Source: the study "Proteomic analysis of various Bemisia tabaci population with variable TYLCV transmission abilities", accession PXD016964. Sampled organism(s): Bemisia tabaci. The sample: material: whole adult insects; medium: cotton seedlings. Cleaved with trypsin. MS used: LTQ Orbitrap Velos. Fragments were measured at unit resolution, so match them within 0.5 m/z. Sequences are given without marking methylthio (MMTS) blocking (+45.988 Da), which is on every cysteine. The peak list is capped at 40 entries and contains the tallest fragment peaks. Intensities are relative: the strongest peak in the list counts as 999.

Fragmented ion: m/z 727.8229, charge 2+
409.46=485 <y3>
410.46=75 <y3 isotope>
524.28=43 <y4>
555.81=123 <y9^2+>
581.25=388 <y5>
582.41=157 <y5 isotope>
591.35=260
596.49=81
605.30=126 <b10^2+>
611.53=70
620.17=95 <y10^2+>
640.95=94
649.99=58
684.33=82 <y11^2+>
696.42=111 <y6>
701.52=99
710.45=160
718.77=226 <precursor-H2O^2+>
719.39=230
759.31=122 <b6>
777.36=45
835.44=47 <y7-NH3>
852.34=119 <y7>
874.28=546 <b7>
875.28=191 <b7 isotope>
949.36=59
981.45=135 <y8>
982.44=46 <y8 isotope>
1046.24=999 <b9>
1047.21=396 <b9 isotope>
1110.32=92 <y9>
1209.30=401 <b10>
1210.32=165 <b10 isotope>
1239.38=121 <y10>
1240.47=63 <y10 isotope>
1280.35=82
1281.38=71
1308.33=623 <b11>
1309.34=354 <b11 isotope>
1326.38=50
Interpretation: SQEEERDGDYVK (confidence 99%)
Precursor mass error: -0.6 ppm | Matched intensity: 82% | Bond coverage: 11 of 11 | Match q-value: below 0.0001